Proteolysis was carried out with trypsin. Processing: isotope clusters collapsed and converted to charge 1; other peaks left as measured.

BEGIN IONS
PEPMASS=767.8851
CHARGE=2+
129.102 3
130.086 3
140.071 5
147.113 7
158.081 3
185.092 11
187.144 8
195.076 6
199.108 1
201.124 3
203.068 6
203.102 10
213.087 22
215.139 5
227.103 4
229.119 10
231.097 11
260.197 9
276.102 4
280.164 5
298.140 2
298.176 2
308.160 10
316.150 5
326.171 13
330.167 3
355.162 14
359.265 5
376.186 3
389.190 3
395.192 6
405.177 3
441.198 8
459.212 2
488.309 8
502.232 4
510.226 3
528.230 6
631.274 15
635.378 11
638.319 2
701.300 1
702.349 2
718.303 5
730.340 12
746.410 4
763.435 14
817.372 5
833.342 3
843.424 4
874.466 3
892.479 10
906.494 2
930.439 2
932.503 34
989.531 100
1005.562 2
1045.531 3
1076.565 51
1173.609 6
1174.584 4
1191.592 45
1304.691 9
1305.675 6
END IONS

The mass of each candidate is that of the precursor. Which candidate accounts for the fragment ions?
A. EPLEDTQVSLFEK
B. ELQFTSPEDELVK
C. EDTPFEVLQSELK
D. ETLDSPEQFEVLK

Best fit: D
Matched b and y ions by option: 2 for A, 3 for B, 2 for C and 12 for D.

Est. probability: 0.99
Fragment matches:
989.531	y8
1076.565	y9
1191.592	y10
213.087	b2-H2O
631.274	internal-PEQFE
355.162	internal-PEQ
763.435	y6
326.171	b3-H2O
730.340	internal-PEQFEV
635.378	y5
231.097	b2
185.092	internal-SP
892.479	y7
203.102	a2
229.119	internal-LD
260.197	y2
488.309	y4
441.198	b4-H2O
187.144	internal-TL-CO
147.113	y1
528.230	b5-H2O
203.068	internal-DS
215.139	internal-TL
359.265	y3
316.150	internal-LDS
227.103	internal-PE
746.410	y6-NH3
502.232	internal-PEQF
376.186	internal-FEV
129.102	y1-H2O
405.177	internal-EQF
130.086	y1-NH3
874.466	y7-H2O
201.124	internal-LD-CO
330.167	internal-TLD
459.212	b4
298.140	internal-LDS-H2O
199.108	internal-PE-CO